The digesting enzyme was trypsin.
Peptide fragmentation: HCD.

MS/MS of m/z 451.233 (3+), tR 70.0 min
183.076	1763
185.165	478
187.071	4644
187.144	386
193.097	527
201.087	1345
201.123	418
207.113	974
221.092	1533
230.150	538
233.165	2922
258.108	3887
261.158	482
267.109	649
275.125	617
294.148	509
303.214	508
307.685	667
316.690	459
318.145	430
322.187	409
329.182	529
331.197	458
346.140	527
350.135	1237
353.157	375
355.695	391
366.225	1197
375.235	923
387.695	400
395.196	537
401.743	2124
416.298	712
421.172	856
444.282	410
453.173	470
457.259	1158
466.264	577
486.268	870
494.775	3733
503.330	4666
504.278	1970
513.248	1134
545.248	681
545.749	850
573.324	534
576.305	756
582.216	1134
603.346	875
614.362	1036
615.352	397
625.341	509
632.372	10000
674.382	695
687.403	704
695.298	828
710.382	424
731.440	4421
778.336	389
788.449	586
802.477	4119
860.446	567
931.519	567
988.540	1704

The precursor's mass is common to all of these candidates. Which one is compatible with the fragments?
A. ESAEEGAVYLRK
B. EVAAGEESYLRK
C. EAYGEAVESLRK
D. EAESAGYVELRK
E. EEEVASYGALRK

Answer: C

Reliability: high, 99%
Matched peaks: 183.076 [b2-H2O] | 187.071 [GE internal] | 193.097 [YG-CO internal] | 201.087 [b2] | 201.123 [SL internal] | 221.092 [YG internal] | 258.108 [GEA internal] | 303.214 [y2] | 307.685 [y5-H2O 2+] | 316.690 [y5 2+] | 346.140 [b3-H2O] | 350.135 [YGE internal] | 366.225 [y6 2+] | 401.743 [y7 2+] | 416.298 [y3] | 421.172 [b4] | 457.259 [y8-H2O 2+] | 466.264 [y8 2+] | 486.268 [ESLR internal] | 494.775 [y9 2+] | 503.330 [y4] | 576.305 [y10 2+] | 614.362 [y5-H2O] | 632.372 [y5] | 731.440 [y6] | 802.477 [y7] | 931.519 [y8] | 988.540 [y9]